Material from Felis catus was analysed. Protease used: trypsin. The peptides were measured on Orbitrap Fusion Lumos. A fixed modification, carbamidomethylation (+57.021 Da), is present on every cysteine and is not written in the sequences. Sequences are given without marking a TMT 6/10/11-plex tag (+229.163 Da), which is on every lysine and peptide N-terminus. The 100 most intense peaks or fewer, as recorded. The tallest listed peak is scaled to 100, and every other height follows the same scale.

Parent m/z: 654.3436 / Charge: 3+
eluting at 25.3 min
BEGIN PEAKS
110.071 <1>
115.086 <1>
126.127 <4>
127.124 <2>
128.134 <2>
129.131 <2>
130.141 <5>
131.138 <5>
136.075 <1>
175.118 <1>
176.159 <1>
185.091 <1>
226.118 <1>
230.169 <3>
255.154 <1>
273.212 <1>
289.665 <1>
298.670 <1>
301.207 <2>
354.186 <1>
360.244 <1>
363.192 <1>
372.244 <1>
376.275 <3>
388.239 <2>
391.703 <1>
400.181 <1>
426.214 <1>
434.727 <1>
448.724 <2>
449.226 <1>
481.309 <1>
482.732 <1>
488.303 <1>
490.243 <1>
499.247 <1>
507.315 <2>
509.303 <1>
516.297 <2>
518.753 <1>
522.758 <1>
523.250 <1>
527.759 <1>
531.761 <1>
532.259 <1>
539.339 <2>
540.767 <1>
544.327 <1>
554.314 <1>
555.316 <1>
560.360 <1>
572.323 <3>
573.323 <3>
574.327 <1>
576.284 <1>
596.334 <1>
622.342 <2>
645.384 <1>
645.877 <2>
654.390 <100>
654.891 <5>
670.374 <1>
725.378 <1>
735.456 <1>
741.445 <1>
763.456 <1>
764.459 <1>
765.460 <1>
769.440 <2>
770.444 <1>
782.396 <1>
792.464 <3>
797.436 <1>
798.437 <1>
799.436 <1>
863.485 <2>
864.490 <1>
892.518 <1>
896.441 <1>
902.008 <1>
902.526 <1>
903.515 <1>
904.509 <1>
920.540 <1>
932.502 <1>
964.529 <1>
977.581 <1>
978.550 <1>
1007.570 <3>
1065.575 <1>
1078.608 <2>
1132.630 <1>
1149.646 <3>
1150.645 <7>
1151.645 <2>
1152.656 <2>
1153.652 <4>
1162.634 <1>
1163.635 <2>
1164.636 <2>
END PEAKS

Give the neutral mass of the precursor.
1960.009 Da; that is (m/z − 1.00728) times 3.

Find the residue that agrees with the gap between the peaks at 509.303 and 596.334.
Measured gap 87.031 versus residue mass 87.032: a match to serine (S).

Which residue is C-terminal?
Lysine [K].

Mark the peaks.
376.275 [y1], 507.315 [y2], 622.342 [y3], 863.485 [y6], 964.529 [y7], 1065.575 [y8], 301.207 [b1], 372.244 [b2], 509.303 [b3], 255.154 [b3²⁺], 596.334 [b4], 298.670 [b4²⁺], 725.378 [b5], 363.192 [b5²⁺], 782.396 [b6], 391.703 [b6²⁺], 896.441 [b7], 448.724 [b7²⁺], 499.247 [b8²⁺], 289.665 [b4-H2O²⁺], 354.186 [b5-H2O²⁺], 490.243 [b8-H2O²⁺], 540.767 [b9-H2O²⁺], 576.284 [b10-H2O²⁺], 273.212 [a1], 481.309 [a3], 110.071 [immonium H], 230.169 [intact tag], 126.127 [reporter], 127.124 [reporter], 128.134 [reporter], 129.131 [reporter], 130.141 [reporter], 131.138 [reporter], 449.226 [b7²⁺+i], 864.490 [y6+i]

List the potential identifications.
  AAHSEGNTTAGLDMK	99%

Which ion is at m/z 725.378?
The signal at m/z 725.378 corresponds to b5, namely the first 5 residues (AAHSE), charge 1+.

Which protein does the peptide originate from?
T-complex protein 1 subunit beta (CCT2, A0ABI7WXP9), residues 467 to 481.

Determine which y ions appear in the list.
y1, y2, y3, y6, y7 and y8.

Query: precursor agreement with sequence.
Error in ppm: 0.0 (calculated m/z 654.3436).